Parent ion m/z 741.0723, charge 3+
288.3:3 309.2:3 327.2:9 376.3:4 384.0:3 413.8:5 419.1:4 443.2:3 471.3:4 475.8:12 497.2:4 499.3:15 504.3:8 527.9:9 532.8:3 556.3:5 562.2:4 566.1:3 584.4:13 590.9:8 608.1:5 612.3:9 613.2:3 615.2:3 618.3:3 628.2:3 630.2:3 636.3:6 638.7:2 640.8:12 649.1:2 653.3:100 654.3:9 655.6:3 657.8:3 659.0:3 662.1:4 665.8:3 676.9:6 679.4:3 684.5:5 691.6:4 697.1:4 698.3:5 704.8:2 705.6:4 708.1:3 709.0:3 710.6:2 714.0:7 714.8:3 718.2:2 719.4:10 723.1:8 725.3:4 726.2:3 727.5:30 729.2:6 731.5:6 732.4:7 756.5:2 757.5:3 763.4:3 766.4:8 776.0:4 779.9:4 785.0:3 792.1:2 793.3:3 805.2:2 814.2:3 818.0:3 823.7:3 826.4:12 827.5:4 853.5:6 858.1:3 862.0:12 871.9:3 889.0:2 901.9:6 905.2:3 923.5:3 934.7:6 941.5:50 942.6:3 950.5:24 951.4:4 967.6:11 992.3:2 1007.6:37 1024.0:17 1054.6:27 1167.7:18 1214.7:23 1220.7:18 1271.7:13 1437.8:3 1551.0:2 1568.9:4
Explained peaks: 653.3 y5, 941.5 b7, 1007.6 y9, 727.5 b5, 1054.6 b8, 950.5 y8, 1214.7 b9, 1167.7 y10, 1024.0 b17²⁺, 499.3 b3, 1271.7 b10, 584.4 y10²⁺ or a4, 862.0 y15²⁺, 640.8 y11²⁺, 826.4 b6, 475.8 y8²⁺, 967.6 b16²⁺, 719.4 b12-H2O²⁺, 612.3 b4, 654.3 y5 iso1, 527.9 b8²⁺, 327.2 y5²⁺, 504.3 y9²⁺, 766.4 y6, 556.3 y4, 698.3 y12²⁺, 419.1 y3, 951.4 y8 iso1, 827.5 b6 iso1, 1568.9 b13, 942.6 b7 iso1, 923.5 b7-H2O, 288.3 y2, 613.2 b4 iso1
Sequences that fit: {"[+229.1629]-VGILDVDLC[+57.0215]GPSIPHMLR": 0.99}
PTMs: a TMT 6/10/11-plex tag on the N-terminus and carbamidomethylation on C9; Monoisotopic mass: 2220.1962 Da; Matched intensity: 67%; Cleavages seen: 14 of 17; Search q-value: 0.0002; Organism: Mus musculus; Order not fixed by the main ion series: V1-I3, P11-S12

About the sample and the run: The sample originates from Mus musculus. The sample: material: liver; strain: Collaborative Cross inbred strains (mixed); mixed: 10 Collaborative Cross mice of both sexes plus pooled reference channel. Cleaved with trypsin. Acquisition: CID on Orbitrap Fusion Lumos. Fragment tolerance: 0.5 m/z.